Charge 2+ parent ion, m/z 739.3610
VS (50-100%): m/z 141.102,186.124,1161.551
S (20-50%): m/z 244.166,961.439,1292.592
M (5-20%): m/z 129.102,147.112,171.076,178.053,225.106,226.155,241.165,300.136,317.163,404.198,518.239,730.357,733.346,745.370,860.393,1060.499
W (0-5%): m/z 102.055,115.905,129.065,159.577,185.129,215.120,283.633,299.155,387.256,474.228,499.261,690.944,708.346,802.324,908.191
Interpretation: (cam)-KMTVTDQVNC(cam)PK [0.85] or anything else [0.15]
Mods: carbamidomethylation on the N-terminus and carbamidomethylation on C10; Precursor mass error: +0.7 ppm; From protein: Apolipoprotein D (APOD, P05090); Residues: 176-187; Observed mass: 1476.707 Da
Fragment annotation: b1+ 186.124; y10+ 1161.551; y8+ 961.439; y11+ 1292.592; y2+ 244.166; y1-H2O+ 129.102; y4+ 518.239; b2+ 317.163; y1+ 147.112; y3+ 404.198; y9+ 1060.499; parent-H2O++ 730.357; y6+ 745.370; y7+ 860.393; y2-H2O+ 226.155; b2-NH3+ 300.136; b6+ 733.346; b2-H2O+ 299.155; b4-H2O+ 499.261

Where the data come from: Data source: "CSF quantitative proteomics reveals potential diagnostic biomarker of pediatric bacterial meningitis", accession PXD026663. The sample is from Homo sapiens. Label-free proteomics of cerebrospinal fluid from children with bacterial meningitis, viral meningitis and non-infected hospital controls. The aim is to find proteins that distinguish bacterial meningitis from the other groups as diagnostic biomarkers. The sample: material: cerebrospinal fluid. The protein sample was treated with trypsin for digestion. Measured on Q Exactive. The peak lists were processed by MaxQuant, which moves fragments of known charge to their 1+ m/z.